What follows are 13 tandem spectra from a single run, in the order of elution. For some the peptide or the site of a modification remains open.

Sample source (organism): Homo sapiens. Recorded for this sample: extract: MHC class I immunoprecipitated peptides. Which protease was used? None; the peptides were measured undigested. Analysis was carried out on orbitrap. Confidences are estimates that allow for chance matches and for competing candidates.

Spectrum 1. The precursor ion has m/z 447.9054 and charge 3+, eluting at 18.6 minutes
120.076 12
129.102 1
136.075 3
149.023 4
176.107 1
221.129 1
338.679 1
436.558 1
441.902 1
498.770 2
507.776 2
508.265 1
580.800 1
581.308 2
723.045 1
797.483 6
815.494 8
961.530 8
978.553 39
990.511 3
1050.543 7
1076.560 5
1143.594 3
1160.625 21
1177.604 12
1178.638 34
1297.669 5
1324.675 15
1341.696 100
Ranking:
  FTDRREARKY | good
Ion assignments:
120.076 12 unassigned
129.102 1 unassigned
136.075 3 imm. Y
149.023 4 unassigned
176.107 1 unassigned
221.129 1 a2
338.679 1 b5++
436.558 1 unassigned
441.902 1 parent-H2O+++
498.770 2 unassigned
507.776 2 unassigned
508.265 1 b8-NH3++
580.800 1 unassigned
581.308 2 unassigned
723.045 1 unassigned
797.483 6 unassigned
815.494 8 unassigned
961.530 8 y7-NH3
978.553 39 y7
990.511 3 unassigned
1050.543 7 unassigned
1076.560 5 y8-NH3
1143.594 3 b9-NH3
1160.625 21 b9
1177.604 12 y9-NH3
1178.638 34 unassigned
1297.669 5 unassigned
1324.675 15 unassigned
1341.696 100 parent

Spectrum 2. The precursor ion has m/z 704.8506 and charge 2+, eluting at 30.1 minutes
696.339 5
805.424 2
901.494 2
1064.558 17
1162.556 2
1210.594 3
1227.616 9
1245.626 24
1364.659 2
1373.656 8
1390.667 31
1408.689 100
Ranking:
  QTDNQSRLQRY | tentative
Ion assignments:
696.339 5 parent-NH3++
805.424 2 y6-NH3
901.494 2 unassigned
1064.558 17 y8
1162.556 2 y9-NH3
1210.594 3 b10-NH3
1227.616 9 b10
1245.626 24 unassigned
1364.659 2 unassigned
1373.656 8 unassigned
1390.667 31 unassigned
1408.689 100 parent

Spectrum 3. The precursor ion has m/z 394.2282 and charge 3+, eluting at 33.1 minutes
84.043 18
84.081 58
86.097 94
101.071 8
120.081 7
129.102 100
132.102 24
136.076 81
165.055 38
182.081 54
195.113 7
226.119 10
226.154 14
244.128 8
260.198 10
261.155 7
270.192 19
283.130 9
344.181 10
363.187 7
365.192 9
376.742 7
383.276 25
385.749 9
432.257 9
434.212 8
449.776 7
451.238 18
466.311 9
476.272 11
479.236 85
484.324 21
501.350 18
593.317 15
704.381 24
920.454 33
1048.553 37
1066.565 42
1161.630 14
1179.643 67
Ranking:
  RIITKGTQTY | firm
Ion assignments:
84.043 18 imm. Q-NH3
84.081 58 imm. K-NH3
86.097 94 imm. L/I
101.071 8 imm. Q
120.081 7 unassigned
129.102 100 unassigned
132.102 24 unassigned
136.076 81 imm. Y
165.055 38 unassigned
182.081 54 y1
195.113 7 unassigned
226.119 10 unassigned
226.154 14 unassigned
244.128 8 unassigned
260.198 10 unassigned
261.155 7 unassigned
270.192 19 b2
283.130 9 y2
344.181 10 unassigned
363.187 7 unassigned
365.192 9 unassigned
376.742 7 b7-H2O++
383.276 25 b3
385.749 9 b7++
432.257 9 unassigned
434.212 8 unassigned
449.776 7 b8++
451.238 18 unassigned
466.311 9 b4-H2O
476.272 11 unassigned
479.236 85 unassigned
484.324 21 b4
501.350 18 unassigned
593.317 15 unassigned
704.381 24 unassigned
920.454 33 unassigned
1048.553 37 unassigned
1066.565 42 unassigned
1161.630 14 unassigned
1179.643 67 unassigned

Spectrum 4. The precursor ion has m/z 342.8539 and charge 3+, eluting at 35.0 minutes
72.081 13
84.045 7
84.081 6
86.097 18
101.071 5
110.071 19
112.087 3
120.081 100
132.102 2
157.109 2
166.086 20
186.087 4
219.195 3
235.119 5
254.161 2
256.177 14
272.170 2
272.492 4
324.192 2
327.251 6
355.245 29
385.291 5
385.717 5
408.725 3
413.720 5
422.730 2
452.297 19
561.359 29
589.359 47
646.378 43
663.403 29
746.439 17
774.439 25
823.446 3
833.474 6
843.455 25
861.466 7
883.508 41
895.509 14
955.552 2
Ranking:
  RVVPHGQSF | firm
Ion assignments:
72.081 13 imm. V
84.045 7 imm. Q-NH3
84.081 6 unassigned
86.097 18 unassigned
101.071 5 imm. Q
110.071 19 imm. H
112.087 3 imm. R-NH3
120.081 100 b2-NH3++
132.102 2 unassigned
157.109 2 unassigned
166.086 20 y1
186.087 4 int(GQ)
219.195 3 unassigned
235.119 5 int(PH)
254.161 2 unassigned
256.177 14 b2
272.170 2 unassigned
272.492 4 unassigned
324.192 2 unassigned
327.251 6 a3
355.245 29 b3
385.291 5 unassigned
385.717 5 unassigned
408.725 3 unassigned
413.720 5 unassigned
422.730 2 unassigned
452.297 19 b4
561.359 29 a5
589.359 47 b5
646.378 43 b6
663.403 29 unassigned
746.439 17 a7
774.439 25 b7
823.446 3 unassigned
833.474 6 a8
843.455 25 b8-H2O
861.466 7 b8
883.508 41 unassigned
895.509 14 unassigned
955.552 2 unassigned

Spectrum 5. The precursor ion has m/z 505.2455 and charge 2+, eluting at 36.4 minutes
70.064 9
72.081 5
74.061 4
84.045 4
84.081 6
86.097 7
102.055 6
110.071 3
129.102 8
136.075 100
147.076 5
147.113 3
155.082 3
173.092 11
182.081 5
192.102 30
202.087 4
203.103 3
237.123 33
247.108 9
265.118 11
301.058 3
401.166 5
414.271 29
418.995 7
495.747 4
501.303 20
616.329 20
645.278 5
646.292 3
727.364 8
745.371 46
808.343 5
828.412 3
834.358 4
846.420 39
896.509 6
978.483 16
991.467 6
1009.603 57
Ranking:
  YTEDSPGLK | firm
Ion assignments:
70.064 9 imm. P
72.081 5 unassigned
74.061 4 imm. T
84.045 4 imm. E-H2O
84.081 6 imm. K-NH3
86.097 7 imm. L/I
102.055 6 imm. E
110.071 3 unassigned
129.102 8 y1-H2O
136.075 100 imm. Y
147.076 5 unassigned
147.113 3 y1
155.082 3 int(PG)
173.092 11 unassigned
182.081 5 unassigned
192.102 30 unassigned
202.087 4 unassigned
203.103 3 unassigned
237.123 33 a2
247.108 9 b2-H2O
265.118 11 b2
301.058 3 unassigned
401.166 5 unassigned
414.271 29 y4
418.995 7 unassigned
495.747 4 unassigned
501.303 20 y5
616.329 20 y6
645.278 5 unassigned
646.292 3 unassigned
727.364 8 y7-H2O
745.371 46 y7
808.343 5 unassigned
828.412 3 y8-H2O
834.358 4 unassigned
846.420 39 y8
896.509 6 unassigned
978.483 16 unassigned
991.467 6 unassigned
1009.603 57 unassigned

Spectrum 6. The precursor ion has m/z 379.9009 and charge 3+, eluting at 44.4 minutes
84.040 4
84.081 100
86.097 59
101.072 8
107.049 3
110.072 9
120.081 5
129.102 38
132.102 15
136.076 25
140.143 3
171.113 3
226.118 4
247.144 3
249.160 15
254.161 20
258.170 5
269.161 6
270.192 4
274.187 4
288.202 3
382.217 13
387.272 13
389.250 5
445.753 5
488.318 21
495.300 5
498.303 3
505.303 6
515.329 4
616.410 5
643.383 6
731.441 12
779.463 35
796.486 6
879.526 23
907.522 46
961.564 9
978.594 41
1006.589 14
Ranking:
  RPQLQRQVL | firm
Ion assignments:
84.040 4 unassigned
84.081 100 unassigned
86.097 59 imm. L/I
101.072 8 imm. Q
107.049 3 unassigned
110.072 9 unassigned
120.081 5 unassigned
129.102 38 unassigned
132.102 15 y1
136.076 25 unassigned
140.143 3 unassigned
171.113 3 unassigned
226.118 4 unassigned
247.144 3 unassigned
249.160 15 unassigned
254.161 20 b2
258.170 5 y4++
269.161 6 unassigned
270.192 4 unassigned
274.187 4 unassigned
288.202 3 unassigned
382.217 13 b3
387.272 13 unassigned
389.250 5 unassigned
445.753 5 b7-NH3++
488.318 21 unassigned
495.300 5 b4
498.303 3 y4-NH3
505.303 6 unassigned
515.329 4 y4
616.410 5 unassigned
643.383 6 y5
731.441 12 unassigned
779.463 35 b6
796.486 6 unassigned
879.526 23 a7
907.522 46 b7
961.564 9 unassigned
978.594 41 a8
1006.589 14 b8

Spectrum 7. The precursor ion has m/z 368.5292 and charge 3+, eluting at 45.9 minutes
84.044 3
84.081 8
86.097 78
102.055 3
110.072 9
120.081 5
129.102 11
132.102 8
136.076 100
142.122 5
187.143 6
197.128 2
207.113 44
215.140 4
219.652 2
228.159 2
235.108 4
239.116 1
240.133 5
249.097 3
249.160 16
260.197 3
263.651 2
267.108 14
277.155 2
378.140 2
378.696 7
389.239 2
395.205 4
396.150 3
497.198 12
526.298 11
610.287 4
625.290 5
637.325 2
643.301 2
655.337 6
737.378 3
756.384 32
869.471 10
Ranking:
  AYLTEHEKI | firm
Ion assignments:
84.044 3 imm. E-H2O
84.081 8 imm. K-NH3
86.097 78 imm. L/I
102.055 3 imm. E
110.072 9 imm. H
120.081 5 unassigned
129.102 11 unassigned
132.102 8 y1
136.076 100 imm. Y
142.122 5 unassigned
187.143 6 int(LT-CO)
197.128 2 int(LT-H2O)
207.113 44 a2
215.140 4 int(LT)
219.652 2 unassigned
228.159 2 unassigned
235.108 4 b2
239.116 1 int(EH-CO)
240.133 5 unassigned
249.097 3 int(EH-H2O)
249.160 16 int(YL-CO)
260.197 3 y2
263.651 2 y4++
267.108 14 int(EH)
277.155 2 int(YL)
378.140 2 int(EHE-H2O)
378.696 7 y6++
389.239 2 y3
395.205 4 int(HEK)
396.150 3 int(EHE)
497.198 12 int(TEHE)
526.298 11 y4
610.287 4 unassigned
625.290 5 unassigned
637.325 2 y5-H2O
643.301 2 unassigned
655.337 6 y5
737.378 3 unassigned
756.384 32 y6
869.471 10 y7

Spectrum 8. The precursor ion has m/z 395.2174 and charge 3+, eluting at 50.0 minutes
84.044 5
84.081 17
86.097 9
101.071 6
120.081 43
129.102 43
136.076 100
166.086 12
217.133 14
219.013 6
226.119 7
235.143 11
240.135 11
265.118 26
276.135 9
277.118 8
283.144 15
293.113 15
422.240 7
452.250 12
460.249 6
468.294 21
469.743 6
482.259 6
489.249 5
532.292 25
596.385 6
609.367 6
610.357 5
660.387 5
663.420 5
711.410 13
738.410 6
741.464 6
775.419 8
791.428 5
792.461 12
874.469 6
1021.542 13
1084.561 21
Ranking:
  VYEEKLKQF | firm
Ion assignments:
84.044 5 imm. E-H2O
84.081 17 imm. K-NH3
86.097 9 imm. L/I
101.071 6 imm. Q
120.081 43 imm. F
129.102 43 unassigned
136.076 100 imm. Y
166.086 12 y1
217.133 14 unassigned
219.013 6 unassigned
226.119 7 unassigned
235.143 11 a2
240.135 11 unassigned
265.118 26 int(YE-CO)
276.135 9 y2-H2O
277.118 8 y2-NH3
283.144 15 unassigned
293.113 15 int(YE)
422.240 7 y3
452.250 12 y7-H2O++
460.249 6 unassigned
468.294 21 unassigned
469.743 6 unassigned
482.259 6 unassigned
489.249 5 unassigned
532.292 25 unassigned
596.385 6 unassigned
609.367 6 unassigned
610.357 5 unassigned
660.387 5 unassigned
663.420 5 y5
711.410 13 unassigned
738.410 6 unassigned
741.464 6 unassigned
775.419 8 unassigned
791.428 5 unassigned
792.461 12 y6
874.469 6 unassigned
1021.542 13 unassigned
1084.561 21 y8

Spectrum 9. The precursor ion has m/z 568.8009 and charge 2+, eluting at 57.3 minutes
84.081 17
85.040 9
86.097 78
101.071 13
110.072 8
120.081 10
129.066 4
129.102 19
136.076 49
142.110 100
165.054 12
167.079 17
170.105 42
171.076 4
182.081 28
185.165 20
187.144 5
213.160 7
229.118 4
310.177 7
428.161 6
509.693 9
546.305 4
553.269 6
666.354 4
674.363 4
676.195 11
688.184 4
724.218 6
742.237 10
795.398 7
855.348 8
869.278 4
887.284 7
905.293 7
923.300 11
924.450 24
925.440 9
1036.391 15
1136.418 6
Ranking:
  LVEELQSRY | firm
Ion assignments:
84.081 17 unassigned
85.040 9 unassigned
86.097 78 imm. L/I
101.071 13 imm. Q
110.072 8 unassigned
120.081 10 unassigned
129.066 4 unassigned
129.102 19 unassigned
136.076 49 imm. Y
142.110 100 unassigned
165.054 12 unassigned
167.079 17 unassigned
170.105 42 unassigned
171.076 4 unassigned
182.081 28 y1
185.165 20 a2
187.144 5 unassigned
213.160 7 b2
229.118 4 unassigned
310.177 7 unassigned
428.161 6 unassigned
509.693 9 unassigned
546.305 4 unassigned
553.269 6 y4
666.354 4 y5
674.363 4 unassigned
676.195 11 unassigned
688.184 4 unassigned
724.218 6 unassigned
742.237 10 unassigned
795.398 7 y6
855.348 8 unassigned
869.278 4 unassigned
887.284 7 unassigned
905.293 7 unassigned
923.300 11 unassigned
924.450 24 y7
925.440 9 unassigned
1036.391 15 unassigned
1136.418 6 unassigned

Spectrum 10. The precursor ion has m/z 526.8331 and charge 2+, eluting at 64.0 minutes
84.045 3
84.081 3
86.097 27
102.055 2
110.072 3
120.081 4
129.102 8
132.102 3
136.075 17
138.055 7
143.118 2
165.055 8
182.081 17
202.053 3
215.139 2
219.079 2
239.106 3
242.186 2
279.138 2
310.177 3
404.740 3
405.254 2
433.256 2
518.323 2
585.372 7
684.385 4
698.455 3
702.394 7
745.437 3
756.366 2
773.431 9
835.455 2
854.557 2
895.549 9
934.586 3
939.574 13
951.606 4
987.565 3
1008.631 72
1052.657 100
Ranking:
  TPRIPSRLL | good
Ion assignments:
84.045 3 unassigned
84.081 3 unassigned
86.097 27 imm. L/I
102.055 2 unassigned
110.072 3 unassigned
120.081 4 unassigned
129.102 8 unassigned
132.102 3 y1
136.075 17 unassigned
138.055 7 unassigned
143.118 2 unassigned
165.055 8 unassigned
182.081 17 unassigned
202.053 3 unassigned
215.139 2 unassigned
219.079 2 unassigned
239.106 3 unassigned
242.186 2 unassigned
279.138 2 unassigned
310.177 3 unassigned
404.740 3 b7++
405.254 2 unassigned
433.256 2 unassigned
518.323 2 parent-NH3++
585.372 7 y5
684.385 4 unassigned
698.455 3 y6
702.394 7 unassigned
745.437 3 unassigned
756.366 2 unassigned
773.431 9 unassigned
835.455 2 unassigned
854.557 2 y7
895.549 9 unassigned
934.586 3 y8-NH3
939.574 13 unassigned
951.606 4 y8
987.565 3 unassigned
1008.631 72 unassigned
1052.657 100 parent

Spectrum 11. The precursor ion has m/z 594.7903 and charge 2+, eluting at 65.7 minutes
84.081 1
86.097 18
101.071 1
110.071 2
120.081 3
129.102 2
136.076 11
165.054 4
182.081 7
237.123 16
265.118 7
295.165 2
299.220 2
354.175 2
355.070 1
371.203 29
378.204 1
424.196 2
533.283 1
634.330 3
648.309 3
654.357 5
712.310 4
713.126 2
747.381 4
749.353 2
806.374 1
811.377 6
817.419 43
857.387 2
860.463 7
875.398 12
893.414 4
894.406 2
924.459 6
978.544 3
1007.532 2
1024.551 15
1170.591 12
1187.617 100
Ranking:
  TYLVDM[Oxidation]QRF | good
Ion assignments:
84.081 1 unassigned
86.097 18 imm. L/I
101.071 1 imm. Q
110.071 2 unassigned
120.081 3 imm. F
129.102 2 unassigned
136.076 11 imm. Y
165.054 4 unassigned
182.081 7 unassigned
237.123 16 a2
265.118 7 b2
295.165 2 unassigned
299.220 2 unassigned
354.175 2 unassigned
355.070 1 unassigned
371.203 29 unassigned
378.204 1 b3
424.196 2 unassigned
533.283 1 y4-CH4SO
634.330 3 unassigned
648.309 3 y5-CH4SO
654.357 5 unassigned
712.310 4 y5
713.126 2 unassigned
747.381 4 y6-CH4SO
749.353 2 unassigned
806.374 1 unassigned
811.377 6 y6
817.419 43 unassigned
857.387 2 unassigned
860.463 7 y7-CH4SO
875.398 12 unassigned
893.414 4 unassigned
894.406 2 unassigned
924.459 6 y7
978.544 3 unassigned
1007.532 2 unassigned
1024.551 15 unassigned
1170.591 12 unassigned
1187.617 100 unassigned
Apparently also in the isolation window: HTQGPLDGSLY (2+), giving 182.081 [y1]; 295.165 [y2]; 424.196 [b4]; 634.330 [b6]; 749.353 [b7]; 806.374 [b8]; 893.414 [b9]

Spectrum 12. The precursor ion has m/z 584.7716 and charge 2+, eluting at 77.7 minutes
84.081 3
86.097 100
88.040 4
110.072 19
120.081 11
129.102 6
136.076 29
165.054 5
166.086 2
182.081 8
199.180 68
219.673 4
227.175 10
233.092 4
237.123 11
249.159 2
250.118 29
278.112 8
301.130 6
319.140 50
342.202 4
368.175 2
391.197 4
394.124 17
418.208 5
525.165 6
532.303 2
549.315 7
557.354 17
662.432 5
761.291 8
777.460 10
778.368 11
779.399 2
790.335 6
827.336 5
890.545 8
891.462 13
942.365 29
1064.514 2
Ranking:
  LIDYDMVHY | firm
Ion assignments:
84.081 3 unassigned
86.097 100 imm. L/I
88.040 4 imm. D
110.072 19 imm. H
120.081 11 unassigned
129.102 6 unassigned
136.076 29 imm. Y
165.054 5 unassigned
166.086 2 unassigned
182.081 8 y1
199.180 68 a2
219.673 4 unassigned
227.175 10 b2
233.092 4 unassigned
237.123 11 unassigned
249.159 2 unassigned
250.118 29 unassigned
278.112 8 unassigned
301.130 6 y2-H2O
319.140 50 y2
342.202 4 b3
368.175 2 int(MVH)
391.197 4 unassigned
394.124 17 int(DYD)
418.208 5 y3
525.165 6 int(DYDM)
532.303 2 unassigned
549.315 7 unassigned
557.354 17 unassigned
662.432 5 unassigned
761.291 8 unassigned
777.460 10 unassigned
778.368 11 unassigned
779.399 2 unassigned
790.335 6 unassigned
827.336 5 y6
890.545 8 unassigned
891.462 13 unassigned
942.365 29 y7
1064.514 2 unassigned

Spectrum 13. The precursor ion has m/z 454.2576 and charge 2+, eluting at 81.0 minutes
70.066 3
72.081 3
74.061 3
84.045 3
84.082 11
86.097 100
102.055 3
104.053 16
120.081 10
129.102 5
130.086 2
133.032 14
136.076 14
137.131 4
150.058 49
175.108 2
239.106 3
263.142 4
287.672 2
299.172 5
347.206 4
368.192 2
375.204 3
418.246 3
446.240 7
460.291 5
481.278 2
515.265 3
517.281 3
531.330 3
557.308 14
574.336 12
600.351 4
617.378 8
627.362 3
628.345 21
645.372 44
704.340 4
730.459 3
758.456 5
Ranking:
  KAFLNAIM | firm
Ion assignments:
70.066 3 unassigned
72.081 3 unassigned
74.061 3 unassigned
84.045 3 unassigned
84.082 11 imm. K-NH3
86.097 100 imm. L/I
102.055 3 unassigned
104.053 16 imm. M
120.081 10 imm. F
129.102 5 unassigned
130.086 2 unassigned
133.032 14 unassigned
136.076 14 unassigned
137.131 4 unassigned
150.058 49 y1
175.108 2 unassigned
239.106 3 unassigned
263.142 4 y2
287.672 2 b5++
299.172 5 int(LNA)
347.206 4 b3
368.192 2 unassigned
375.204 3 int(FLN)
418.246 3 unassigned
446.240 7 int(AFLN)
460.291 5 b4
481.278 2 unassigned
515.265 3 unassigned
517.281 3 unassigned
531.330 3 unassigned
557.308 14 b5-NH3
574.336 12 b5
600.351 4 unassigned
617.378 8 a6
627.362 3 b6-H2O
628.345 21 b6-NH3
645.372 44 b6
704.340 4 unassigned
730.459 3 a7
758.456 5 b7